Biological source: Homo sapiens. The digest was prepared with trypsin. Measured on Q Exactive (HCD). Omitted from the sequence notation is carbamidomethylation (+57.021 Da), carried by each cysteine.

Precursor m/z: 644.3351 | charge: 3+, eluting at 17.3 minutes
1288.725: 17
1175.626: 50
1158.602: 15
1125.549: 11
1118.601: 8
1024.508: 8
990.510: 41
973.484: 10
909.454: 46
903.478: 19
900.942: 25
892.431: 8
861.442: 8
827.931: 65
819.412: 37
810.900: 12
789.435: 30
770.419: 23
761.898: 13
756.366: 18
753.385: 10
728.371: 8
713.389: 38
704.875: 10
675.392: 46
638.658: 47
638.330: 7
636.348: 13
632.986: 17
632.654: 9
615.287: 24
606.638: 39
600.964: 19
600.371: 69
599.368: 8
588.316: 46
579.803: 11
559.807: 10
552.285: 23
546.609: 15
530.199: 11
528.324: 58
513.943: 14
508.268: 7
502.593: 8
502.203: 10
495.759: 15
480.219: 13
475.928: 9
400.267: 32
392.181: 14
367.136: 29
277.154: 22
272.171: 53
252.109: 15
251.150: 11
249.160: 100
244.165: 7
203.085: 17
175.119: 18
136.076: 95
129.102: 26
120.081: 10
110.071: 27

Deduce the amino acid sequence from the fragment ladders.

Taking the precursor at m/z 644.3351 with its charge of 3+, we get a neutral mass of 1929.983 Da.

y ions read from the C-terminal end; the starting point is water plus a proton (19.018):
y1 175.119: +156.101 = R
y2 272.171: +97.052 = P
y3 400.267: +128.096 = K
y4 528.324: +128.057 = Q
y5 675.392: +147.068 = F
y6 789.435: +114.043 = N
y7 903.478: +114.043 = N
y8 990.510: +87.032 = S
y9 1118.601: +128.091 = K
y10 1175.626: +57.025 = G
Beyond the last y ion, up to the whole peptide (MH+): 755.36 = an unresolved gap

b ladder (N-terminus first), start = proton (1.007):
b2 277.154: +276.147 = a gap, perhaps L/I + Y
b3 392.181: +115.027 = D
b? 756.366: +364.185 = an unresolved gap

Reading, N- to C-terminus: [gap 276.147]D[gap 364.185]GKSNNFQKPR (unresolved stretches are given as masses).

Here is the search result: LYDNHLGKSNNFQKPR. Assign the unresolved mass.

The gap of 276.147 is LY, calculated 276.147.
The gap of 364.185 is NHL, calculated 364.186.
Calculated mass 1929.981 Da; observed 1929.983 Da.

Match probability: 0.99
Explained peaks: 110.071 [immonium H]; 120.081 [immonium F]; 136.076 [immonium Y]; 175.119 [y1]; 249.160 [a2]; 251.150 [int(HL)]; 252.109 [int(NH)]; 272.171 [y2]; 277.154 [b2]; 367.136 [int(DNH)]; 392.181 [b3]; 400.267 [y3]; 480.219 [int(DNHL)]; 495.759 [y8^2]; 513.943 [y13^3]; 528.324 [y4]; 530.199 [int(YDNH)]; 552.285 [y14^3]; 559.807 [y9^2]; 579.803 [y10-NH3^2]; 588.316 [y10^2]; 606.638 [y15^3]; 636.348 [y11-NH3^2]; 638.330 [parent-H2O^3]; 638.658 [parent-NH3^3]; 675.392 [y5]; 704.875 [y12-NH3^2]; 713.389 [y12^2]; 728.371 [a6]; 756.366 [b6]; 761.898 [y13-NH3^2]; 789.435 [y6]; 819.412 [y14-NH3^2]; 900.942 [y15-NH3^2]; 903.478 [y7]; 909.454 [y15^2]; 973.484 [y8-NH3]; 990.510 [y8]; 1118.601 [y9]; 1158.602 [y10-NH3]; 1175.626 [y10]